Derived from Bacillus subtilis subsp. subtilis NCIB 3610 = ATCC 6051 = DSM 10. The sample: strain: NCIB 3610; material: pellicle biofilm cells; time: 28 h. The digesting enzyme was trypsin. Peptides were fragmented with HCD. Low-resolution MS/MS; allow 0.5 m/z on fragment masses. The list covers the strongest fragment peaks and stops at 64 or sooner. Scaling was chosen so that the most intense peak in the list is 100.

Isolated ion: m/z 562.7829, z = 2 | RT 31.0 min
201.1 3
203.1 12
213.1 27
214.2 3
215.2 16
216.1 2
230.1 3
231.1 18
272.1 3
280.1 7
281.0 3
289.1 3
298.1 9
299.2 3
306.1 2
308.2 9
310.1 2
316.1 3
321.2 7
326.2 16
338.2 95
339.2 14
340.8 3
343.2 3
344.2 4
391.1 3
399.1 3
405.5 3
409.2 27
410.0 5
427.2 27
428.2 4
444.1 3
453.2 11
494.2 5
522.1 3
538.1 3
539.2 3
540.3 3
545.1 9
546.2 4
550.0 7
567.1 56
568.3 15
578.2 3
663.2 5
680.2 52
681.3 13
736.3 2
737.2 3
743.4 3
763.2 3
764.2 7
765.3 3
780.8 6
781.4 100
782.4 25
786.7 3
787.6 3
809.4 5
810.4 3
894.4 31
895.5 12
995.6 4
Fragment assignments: 338.2 is y2; 453.2 is y3; 567.1 is y4; 680.2 is y5; 781.4 is y6; 894.4 is y7; 995.6 is y8; 231.1 is b2; 344.2 is b3; 321.2 is y2-17; 663.2 is y5-17; 763.2 is y6-18; 764.2 is y6-17; 213.1 is b2-18; 326.2 is b3-18; 427.2 is b4-18; 540.3 is b5-18; 203.1 is a2; 316.1 is a3; 428.2 is b4-18 M+1; 568.3 is y4 M+1; 681.3 is y5 M+1; 765.3 is y6-17 M+1; 782.4 is y6 M+1; 895.5 is y7 M+1
Candidate: ETITLNDYR
Estimated confidence: 99%
Other contenders: -
Modifications: none
Formula: C48H77N13O18
Theoretical neutral mass: 1123.5510 Da
Error: +0.3 ppm
Explained intensity: 74%
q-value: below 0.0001
Precursor neutral mass: 1123.551 Da